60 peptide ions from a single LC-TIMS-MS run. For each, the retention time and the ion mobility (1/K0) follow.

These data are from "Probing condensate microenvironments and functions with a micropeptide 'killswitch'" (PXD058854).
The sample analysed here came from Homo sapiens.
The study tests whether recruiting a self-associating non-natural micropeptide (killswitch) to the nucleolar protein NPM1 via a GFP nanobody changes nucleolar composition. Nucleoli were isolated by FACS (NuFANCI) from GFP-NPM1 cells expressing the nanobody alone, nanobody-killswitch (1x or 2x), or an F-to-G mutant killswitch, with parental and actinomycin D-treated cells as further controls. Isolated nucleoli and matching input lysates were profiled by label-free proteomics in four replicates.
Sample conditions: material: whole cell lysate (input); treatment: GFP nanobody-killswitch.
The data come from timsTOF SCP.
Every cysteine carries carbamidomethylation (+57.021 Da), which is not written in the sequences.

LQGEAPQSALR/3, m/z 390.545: 24.1 min, 1/K0 0.736
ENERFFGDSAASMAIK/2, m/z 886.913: 33.9 min, 1/K0 1.097
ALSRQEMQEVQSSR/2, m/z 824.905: 16.5 min, 1/K0 1.067
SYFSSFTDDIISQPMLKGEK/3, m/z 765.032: 50.4 min, 1/K0 0.957
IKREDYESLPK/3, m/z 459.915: 16.3 min, 1/K0 0.796
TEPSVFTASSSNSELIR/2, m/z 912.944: 36.3 min, 1/K0 1.119
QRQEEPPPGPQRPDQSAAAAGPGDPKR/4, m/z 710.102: 14.0 min, 1/K0 0.965
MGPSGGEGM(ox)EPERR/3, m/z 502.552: 11.7 min, 1/K0 0.775
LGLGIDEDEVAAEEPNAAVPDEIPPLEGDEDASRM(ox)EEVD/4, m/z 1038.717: 50.7 min, 1/K0 1.196
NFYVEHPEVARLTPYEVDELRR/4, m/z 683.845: 38.0 min, 1/K0 0.936
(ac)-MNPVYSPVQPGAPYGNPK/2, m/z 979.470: 40.4 min, 1/K0 1.159
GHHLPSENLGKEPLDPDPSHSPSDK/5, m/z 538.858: 21.6 min, 1/K0 0.855
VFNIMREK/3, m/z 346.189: 24.7 min, 1/K0 0.670
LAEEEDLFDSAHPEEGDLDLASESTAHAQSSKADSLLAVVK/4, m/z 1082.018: 45.8 min, 1/K0 1.230
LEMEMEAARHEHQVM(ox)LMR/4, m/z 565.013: 26.9 min, 1/K0 0.868
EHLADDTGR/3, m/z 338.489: 14.0 min, 1/K0 0.685
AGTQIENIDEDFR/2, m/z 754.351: 33.4 min, 1/K0 1.011
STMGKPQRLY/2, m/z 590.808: 17.1 min, 1/K0 0.906
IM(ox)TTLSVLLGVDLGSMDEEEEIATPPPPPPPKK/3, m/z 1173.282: 58.4 min, 1/K0 1.260
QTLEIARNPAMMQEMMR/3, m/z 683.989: 39.7 min, 1/K0 0.860
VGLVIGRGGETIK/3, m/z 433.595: 27.6 min, 1/K0 0.810
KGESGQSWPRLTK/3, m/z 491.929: 19.7 min, 1/K0 0.788
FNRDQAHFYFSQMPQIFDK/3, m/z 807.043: 45.3 min, 1/K0 0.948
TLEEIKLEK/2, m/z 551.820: 24.5 min, 1/K0 0.890
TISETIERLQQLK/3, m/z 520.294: 39.3 min, 1/K0 0.825
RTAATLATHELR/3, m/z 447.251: 15.3 min, 1/K0 0.807
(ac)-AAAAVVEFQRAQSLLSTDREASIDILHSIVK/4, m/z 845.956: 62.6 min, 1/K0 1.053
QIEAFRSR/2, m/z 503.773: 16.0 min, 1/K0 0.838
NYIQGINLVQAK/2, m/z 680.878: 36.9 min, 1/K0 0.991
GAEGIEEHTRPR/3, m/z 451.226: 11.6 min, 1/K0 0.751
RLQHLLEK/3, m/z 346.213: 14.4 min, 1/K0 0.698
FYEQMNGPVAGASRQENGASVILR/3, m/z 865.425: 35.3 min, 1/K0 0.998
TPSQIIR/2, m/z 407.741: 16.8 min, 1/K0 0.755
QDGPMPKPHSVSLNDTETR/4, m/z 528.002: 21.1 min, 1/K0 0.848
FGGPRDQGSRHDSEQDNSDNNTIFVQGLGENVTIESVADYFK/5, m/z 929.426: 54.5 min, 1/K0 1.027
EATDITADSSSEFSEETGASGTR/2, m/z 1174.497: 27.2 min, 1/K0 1.238
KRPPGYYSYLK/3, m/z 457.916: 19.5 min, 1/K0 0.822
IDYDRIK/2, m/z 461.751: 16.5 min, 1/K0 0.822
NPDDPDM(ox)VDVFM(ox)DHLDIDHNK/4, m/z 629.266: 51.5 min, 1/K0 0.836
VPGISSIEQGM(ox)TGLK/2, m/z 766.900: 42.7 min, 1/K0 1.030
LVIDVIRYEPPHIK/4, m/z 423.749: 40.3 min, 1/K0 0.777
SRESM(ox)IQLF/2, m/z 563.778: 44.1 min, 1/K0 0.854
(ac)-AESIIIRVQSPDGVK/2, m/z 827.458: 42.2 min, 1/K0 1.104
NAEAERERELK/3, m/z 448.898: 11.0 min, 1/K0 0.701
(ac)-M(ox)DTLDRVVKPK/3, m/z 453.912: 25.6 min, 1/K0 0.736
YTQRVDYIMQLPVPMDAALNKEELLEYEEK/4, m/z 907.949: 53.3 min, 1/K0 0.955
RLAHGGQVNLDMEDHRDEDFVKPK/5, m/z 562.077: 23.4 min, 1/K0 0.854
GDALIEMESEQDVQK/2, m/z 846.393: 31.1 min, 1/K0 1.068
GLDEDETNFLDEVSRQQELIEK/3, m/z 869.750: 48.0 min, 1/K0 0.959
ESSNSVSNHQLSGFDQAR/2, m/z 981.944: 20.7 min, 1/K0 1.135
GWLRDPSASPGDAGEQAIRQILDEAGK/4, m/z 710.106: 50.5 min, 1/K0 0.975
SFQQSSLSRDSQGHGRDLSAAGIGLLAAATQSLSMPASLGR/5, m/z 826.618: 56.0 min, 1/K0 0.973
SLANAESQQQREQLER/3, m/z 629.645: 16.0 min, 1/K0 0.846
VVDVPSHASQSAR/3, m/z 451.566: 13.5 min, 1/K0 0.783
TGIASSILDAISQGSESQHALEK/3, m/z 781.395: 50.1 min, 1/K0 1.019
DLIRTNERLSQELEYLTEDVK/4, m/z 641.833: 51.4 min, 1/K0 0.867
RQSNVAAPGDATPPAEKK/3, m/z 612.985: 12.6 min, 1/K0 0.907
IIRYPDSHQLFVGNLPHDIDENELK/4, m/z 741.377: 41.2 min, 1/K0 1.022
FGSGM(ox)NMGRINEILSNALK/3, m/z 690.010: 47.1 min, 1/K0 0.900
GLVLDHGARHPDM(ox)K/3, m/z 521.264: 16.1 min, 1/K0 0.830